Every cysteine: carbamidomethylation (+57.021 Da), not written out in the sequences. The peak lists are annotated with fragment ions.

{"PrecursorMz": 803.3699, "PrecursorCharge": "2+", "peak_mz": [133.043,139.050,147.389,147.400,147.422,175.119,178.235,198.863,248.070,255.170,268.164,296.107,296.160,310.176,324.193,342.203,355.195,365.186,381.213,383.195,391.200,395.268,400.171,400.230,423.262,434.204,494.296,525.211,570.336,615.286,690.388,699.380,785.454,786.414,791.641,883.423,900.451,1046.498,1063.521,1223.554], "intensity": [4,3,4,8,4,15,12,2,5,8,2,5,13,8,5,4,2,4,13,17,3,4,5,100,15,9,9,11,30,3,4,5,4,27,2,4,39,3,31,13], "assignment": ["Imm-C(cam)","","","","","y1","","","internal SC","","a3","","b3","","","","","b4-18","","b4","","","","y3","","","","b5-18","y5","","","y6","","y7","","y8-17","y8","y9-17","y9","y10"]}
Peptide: (pyro)-QLASCYNSEGLPQR
Estimated confidence: 0.99
Other candidates: n/a
Molecular formula: C67H104N20O24S
Backbone bonds with an ion: 9 of 13
From protein: Laminin subunit gamma-1 (LOC113499965, A0A7E5W6Z5)

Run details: The study's record names Spodoptera frugiperda and Trichoplusia ni. Sample details: strain: High Five; material: cells; extract: tryptic peptides, high pH reversed-phase prefractionated; method: MaxQuant Andromeda peak list, HCD FTMS. Protease: trypsin. Where isotope peaks gave a fragment's charge, it was converted to its singly charged m/z.